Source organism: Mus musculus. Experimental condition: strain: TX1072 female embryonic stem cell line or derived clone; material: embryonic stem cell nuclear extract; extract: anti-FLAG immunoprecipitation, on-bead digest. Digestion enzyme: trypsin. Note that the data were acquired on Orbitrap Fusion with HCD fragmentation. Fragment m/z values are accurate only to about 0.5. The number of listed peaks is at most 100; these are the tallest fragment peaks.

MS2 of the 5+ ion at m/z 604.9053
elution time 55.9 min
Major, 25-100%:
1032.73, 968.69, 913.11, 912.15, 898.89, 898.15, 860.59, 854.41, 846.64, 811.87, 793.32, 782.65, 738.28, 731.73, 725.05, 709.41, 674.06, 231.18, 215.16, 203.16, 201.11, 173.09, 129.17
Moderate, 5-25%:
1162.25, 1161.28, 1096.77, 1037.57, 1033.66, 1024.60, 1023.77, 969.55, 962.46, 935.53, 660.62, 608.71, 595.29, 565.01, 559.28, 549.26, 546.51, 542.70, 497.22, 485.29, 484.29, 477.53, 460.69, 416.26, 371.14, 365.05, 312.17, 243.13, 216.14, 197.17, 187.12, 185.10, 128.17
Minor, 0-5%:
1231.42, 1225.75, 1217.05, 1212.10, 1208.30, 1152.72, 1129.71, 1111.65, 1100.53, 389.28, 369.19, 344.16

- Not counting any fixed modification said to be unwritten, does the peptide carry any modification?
  Nope.

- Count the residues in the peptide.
  Number of residues: 24.

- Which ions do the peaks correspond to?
  a2+ = 173.09, b2+ = 201.11, b3-H2O+ = 312.17, y8++ = 546.51, y4+ = 549.26, y13+++ = 565.01, y10++ = 660.62, y11++ = 725.05, y17+++ = 731.73, y12++ = 782.65, y13++ = 846.64, y21+++ = 898.15, b15-H2O++ = 898.89, y14++ = 912.15, y7+ = 935.53, y15++ = 968.69, y16++ = 1032.73, y17++ = 1096.77, y18++ = 1161.28

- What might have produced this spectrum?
  VTELEQEKQLMQDELDRKEEQVFR
Match probability: 0.99

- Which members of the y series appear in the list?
  y4, y7, y8, y10, y11, y12, y13, y14, y15, y16, y17, y18 and y21.

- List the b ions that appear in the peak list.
  b2.

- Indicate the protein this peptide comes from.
  Unconventional myosin-Va (Myo5a, Q99104), residues 1162 to 1185.

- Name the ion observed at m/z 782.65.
  At m/z 782.65 the ion is y12++, which denotes the last 12 residues (DELDRKEEQVFR), charge 2+.